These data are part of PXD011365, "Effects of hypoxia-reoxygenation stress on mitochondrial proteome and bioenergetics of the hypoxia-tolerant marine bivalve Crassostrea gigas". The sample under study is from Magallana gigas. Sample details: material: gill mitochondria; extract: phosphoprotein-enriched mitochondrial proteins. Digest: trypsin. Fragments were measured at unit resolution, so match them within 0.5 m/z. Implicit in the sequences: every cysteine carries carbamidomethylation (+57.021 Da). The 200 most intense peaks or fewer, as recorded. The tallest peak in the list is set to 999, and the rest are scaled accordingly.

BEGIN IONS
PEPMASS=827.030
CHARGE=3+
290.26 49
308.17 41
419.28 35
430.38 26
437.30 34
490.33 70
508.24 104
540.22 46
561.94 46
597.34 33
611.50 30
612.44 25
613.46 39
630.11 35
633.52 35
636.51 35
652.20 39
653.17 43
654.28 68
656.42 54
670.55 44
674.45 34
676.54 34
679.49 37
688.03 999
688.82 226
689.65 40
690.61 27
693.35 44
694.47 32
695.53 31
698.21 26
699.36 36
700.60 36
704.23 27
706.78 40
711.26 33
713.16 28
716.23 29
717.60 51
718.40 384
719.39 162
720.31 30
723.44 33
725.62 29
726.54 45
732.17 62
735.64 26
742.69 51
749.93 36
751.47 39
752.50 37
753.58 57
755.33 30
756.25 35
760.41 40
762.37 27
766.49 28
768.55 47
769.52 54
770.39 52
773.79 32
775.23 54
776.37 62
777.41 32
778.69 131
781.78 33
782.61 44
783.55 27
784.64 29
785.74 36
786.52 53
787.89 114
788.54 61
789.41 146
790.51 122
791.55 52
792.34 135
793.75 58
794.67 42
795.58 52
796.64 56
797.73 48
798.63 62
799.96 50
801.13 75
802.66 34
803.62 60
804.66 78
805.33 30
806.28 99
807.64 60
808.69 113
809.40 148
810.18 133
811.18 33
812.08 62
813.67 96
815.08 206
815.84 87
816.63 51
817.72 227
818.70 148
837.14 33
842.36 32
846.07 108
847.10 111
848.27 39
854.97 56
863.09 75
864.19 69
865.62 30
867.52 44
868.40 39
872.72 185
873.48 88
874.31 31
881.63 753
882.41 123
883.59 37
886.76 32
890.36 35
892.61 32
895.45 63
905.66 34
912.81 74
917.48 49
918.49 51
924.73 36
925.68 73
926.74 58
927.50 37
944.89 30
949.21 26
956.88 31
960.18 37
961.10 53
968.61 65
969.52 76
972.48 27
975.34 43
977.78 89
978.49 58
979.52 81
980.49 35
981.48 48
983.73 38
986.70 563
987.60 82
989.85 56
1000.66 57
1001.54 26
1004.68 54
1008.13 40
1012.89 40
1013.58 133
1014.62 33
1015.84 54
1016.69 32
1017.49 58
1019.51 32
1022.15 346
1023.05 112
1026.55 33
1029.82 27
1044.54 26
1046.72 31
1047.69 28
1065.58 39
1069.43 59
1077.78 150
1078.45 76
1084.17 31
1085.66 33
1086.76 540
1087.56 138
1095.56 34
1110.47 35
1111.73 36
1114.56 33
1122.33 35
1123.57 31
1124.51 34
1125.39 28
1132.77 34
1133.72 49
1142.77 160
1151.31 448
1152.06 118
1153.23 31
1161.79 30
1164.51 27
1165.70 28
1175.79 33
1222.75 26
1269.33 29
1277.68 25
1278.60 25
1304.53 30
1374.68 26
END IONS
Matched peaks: 308.17 is y2 | 508.24 is y4 | 718.40 is y6 | 719.39 is y6 13C | 789.41 is y7 | 846.07 is b16++ | 847.10 is y15++ | 881.63 is b17++ | 917.48 is y8 | 986.70 is b19++ | 1017.49 is b10 | 1022.15 is b20++ | 1077.78 is b21-H2O++ | 1086.76 is b21++ | 1151.31 is b22++
Leading candidate: TTNGDNALTEGTEEEKAPIAEEC, probability 0.99
Monoisotopic mass: 2478.0704 Da
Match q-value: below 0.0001
Observed mass: 2478.068 Da